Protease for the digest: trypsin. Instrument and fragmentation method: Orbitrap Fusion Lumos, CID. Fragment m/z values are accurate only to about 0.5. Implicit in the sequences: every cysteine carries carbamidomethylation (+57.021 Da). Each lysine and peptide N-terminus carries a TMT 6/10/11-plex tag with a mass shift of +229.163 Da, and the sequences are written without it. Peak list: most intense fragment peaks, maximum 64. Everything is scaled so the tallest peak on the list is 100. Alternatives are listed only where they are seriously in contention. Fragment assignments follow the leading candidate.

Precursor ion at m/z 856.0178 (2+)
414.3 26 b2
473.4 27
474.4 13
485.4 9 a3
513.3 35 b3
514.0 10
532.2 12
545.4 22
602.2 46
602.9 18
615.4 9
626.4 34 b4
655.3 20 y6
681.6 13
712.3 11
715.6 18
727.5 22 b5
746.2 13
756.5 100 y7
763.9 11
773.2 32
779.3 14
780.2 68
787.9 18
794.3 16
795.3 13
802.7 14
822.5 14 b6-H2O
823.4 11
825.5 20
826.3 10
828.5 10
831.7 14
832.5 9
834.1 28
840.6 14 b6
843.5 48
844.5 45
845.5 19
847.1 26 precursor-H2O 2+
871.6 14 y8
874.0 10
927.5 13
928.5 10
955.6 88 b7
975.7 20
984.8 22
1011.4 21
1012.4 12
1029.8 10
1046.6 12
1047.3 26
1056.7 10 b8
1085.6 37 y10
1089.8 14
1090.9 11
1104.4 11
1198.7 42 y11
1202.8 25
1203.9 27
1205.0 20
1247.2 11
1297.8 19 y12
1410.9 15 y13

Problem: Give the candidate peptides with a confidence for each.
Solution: ALVITIDTPVLGNR
Estimated probability: 99%

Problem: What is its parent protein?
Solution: 2-Hydroxyacid oxidase 2 (Hao2, Q07523), residues 152 to 165.